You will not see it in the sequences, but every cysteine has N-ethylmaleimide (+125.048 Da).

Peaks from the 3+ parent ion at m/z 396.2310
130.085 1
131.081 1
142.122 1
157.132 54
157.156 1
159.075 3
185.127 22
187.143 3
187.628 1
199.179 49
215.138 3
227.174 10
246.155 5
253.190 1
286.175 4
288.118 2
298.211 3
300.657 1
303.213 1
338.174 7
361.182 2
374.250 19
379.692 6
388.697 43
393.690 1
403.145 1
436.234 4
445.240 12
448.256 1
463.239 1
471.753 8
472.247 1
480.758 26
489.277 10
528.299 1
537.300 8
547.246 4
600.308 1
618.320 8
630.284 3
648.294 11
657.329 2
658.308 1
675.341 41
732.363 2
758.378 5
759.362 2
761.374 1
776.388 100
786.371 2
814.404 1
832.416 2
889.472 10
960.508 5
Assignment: IIAITGEDARK
Confidence: high
Mods: none | Molecular formula: C51H91N15O17 | Monoisotopic mass: 1185.6717 Da | Error: -0.5 ppm | Matched intensity: 93% | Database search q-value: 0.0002 | Measured neutral mass: 1185.671 Da
Marked peaks:
- 776.388: y(7)
- 157.132: int. IA-CO
- 199.179: a(2)
- 388.697: y(7)^2+
- 675.341: y(6)
- 480.758: y(9)^2+
- 185.127: int. IA
- 374.250: y(3)
- 445.240: y(8)^2+
- 489.277: y(4)
- 227.174: b(2)
- 889.472: y(8)
- 537.300: y(10)^2+
- 618.320: y(5)
- 471.753: y(9)-H2O^2+
- 338.174: y(6)^2+
- 379.692: y(7)-H2O^2+
- 758.378: y(7)-H2O
- 960.508: y(9)
- 286.175: int. AIT
- 436.234: y(8)-H2O^2+
- 298.211: b(3)
- 215.138: int. IT
- 159.075: int. TG
- 187.143: int. IT-CO
- 759.362: y(7)-NH3
- 657.329: y(6)-H2O
- 288.118: int. TGE
- 300.657: y(5)-H2O^2+
- 303.213: y(2)
- 658.308: y(6)-NH3
- 472.247: y(4)-NH3
- 600.308: y(5)-H2O
- 131.081: int. TG-CO
- 187.628: y(3)^2+
- 528.299: y(10)-H2O^2+
- 403.145: int. TGED
- 130.085: y(1)-NH3

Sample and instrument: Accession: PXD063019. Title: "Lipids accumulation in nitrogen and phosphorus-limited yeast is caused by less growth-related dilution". Organisms in this study: Yarrowia lipolytica and Rhodotorula toruloides. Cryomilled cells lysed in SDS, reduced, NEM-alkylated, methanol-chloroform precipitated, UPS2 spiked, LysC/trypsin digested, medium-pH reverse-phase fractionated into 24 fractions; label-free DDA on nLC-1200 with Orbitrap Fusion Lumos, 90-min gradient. Sample details: strain: IFO0880; material: cells; method: label-free data-dependent acquisition, Orbitrap Fusion Lumos. Proteolysis was carried out with trypsin. Fragmentation by HCD.